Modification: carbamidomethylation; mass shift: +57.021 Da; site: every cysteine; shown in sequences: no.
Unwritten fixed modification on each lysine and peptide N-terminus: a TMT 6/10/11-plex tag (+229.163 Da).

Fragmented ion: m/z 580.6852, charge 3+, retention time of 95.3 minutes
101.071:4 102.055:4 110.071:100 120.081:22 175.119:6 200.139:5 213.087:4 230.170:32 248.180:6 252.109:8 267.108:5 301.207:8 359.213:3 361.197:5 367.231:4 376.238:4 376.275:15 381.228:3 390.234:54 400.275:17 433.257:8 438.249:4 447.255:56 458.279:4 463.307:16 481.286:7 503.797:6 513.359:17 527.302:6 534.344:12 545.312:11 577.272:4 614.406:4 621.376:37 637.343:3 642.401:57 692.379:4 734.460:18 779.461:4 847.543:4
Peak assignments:
376.275,y1 +K
463.307,y2 +S
534.344,y3 +A
621.376,y4 +S
734.460,y5 +L
847.543,y6 +L
301.207,b1 +A
400.275,b2 +V
513.359,b3 +I
642.401,b4 +E
779.461,b5 +H
390.234,b5(2+)
447.255,b6(2+) +N
503.797,b7(2+) +L
381.228,b5-H2O(2+)
438.249,b6-H2O(2+)
614.406,a4
252.109,internal-HN
267.108,internal-EH
102.055,imm. E
110.071,imm. H
230.170,intact tag
First choice: AVIEHNLLSASK (confidence 99%)
Mods: only the fixed ones
Chemical formula: C72[13C]8H136N18[15N]2O22
Precursor mass error: -0.5 ppm
Backbone bonds with an ion: 11 of 11
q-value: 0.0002
Source protein: COP9 signalosome complex subunit 4 (Cops4, O88544)
Protein's organism: Mus musculus
Measured neutral mass: 1739.034 Da
Order not fixed by the main ion series: none

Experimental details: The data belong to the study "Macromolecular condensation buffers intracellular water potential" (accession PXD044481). Origin (species): Mus musculus. The sample: material: primary lung fibroblasts; tmt channels: control, hypoosmotic, hyperosmotic, low temperature, high temperature (duplicates) mixed in one run. Proteins were digested with trypsin. Instrument: Q Exactive (fragmentation by HCD).